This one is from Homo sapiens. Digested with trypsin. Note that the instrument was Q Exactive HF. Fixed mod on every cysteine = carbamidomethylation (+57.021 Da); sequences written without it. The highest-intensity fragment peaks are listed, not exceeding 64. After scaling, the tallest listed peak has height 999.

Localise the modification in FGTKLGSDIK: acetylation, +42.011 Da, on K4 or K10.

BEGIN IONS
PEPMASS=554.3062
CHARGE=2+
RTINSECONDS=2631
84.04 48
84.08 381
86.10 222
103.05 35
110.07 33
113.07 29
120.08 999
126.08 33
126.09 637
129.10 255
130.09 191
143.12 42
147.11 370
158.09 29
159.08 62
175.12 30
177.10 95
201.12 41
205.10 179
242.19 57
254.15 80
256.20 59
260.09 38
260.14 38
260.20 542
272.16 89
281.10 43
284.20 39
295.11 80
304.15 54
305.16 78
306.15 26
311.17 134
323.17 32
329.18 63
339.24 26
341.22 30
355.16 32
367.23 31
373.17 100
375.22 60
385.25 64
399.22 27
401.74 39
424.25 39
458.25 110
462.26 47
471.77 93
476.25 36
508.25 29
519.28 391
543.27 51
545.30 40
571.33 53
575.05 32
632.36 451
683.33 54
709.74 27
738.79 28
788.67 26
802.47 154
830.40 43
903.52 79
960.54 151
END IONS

A modification at K4 accounts for y2 at 260.20, y5 at 519.28 and y6 at 632.36, whereas one at K10 does not. The site of modification is K4; the peptide is FGTK(+42.01)LGSDIK.

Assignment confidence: 99%
Assigned peaks: 120.08 = immonium F; 126.09 = immonium K(ac)-NH3; 260.20 = y2; 632.36 = y6; 519.28 = y5; 84.08 = immonium K-NH3; 147.11 = y1; 129.10 = y1-H2O; 86.10 = immonium L/I; 130.09 = y1-NH3; 205.10 = b2; 802.47 = y7; 960.54 = y9; 311.17 = int(GTK(+42.01)-H2O); 373.17 = int(LGSD); 177.10 = a2; 471.77 = y9-H2O++; 272.16 = int(TK(+42.01)); 254.15 = int(TK(+42.01)-H2O); 903.52 = y8; 385.25 = int(TK(+42.01)L); 329.18 = int(GTK(+42.01)); 159.08 = int(GT); 375.22 = y3; 256.20 = int(K(+42.01)L-CO); 242.19 = y2-H2O; 571.33 = b5-H2O; 462.26 = y4; 830.40 = b8-H2O; 143.12 = immonium K(ac); 545.30 = precursor-H2O++; 401.74 = y7++; 284.20 = int(K(+42.01)L); 260.09 = int(GSD); 260.14 = y5++; 476.25 = b4; 367.23 = int(TK(+42.01)L-H2O); 341.22 = int(K(+42.01)LG); 306.15 = b3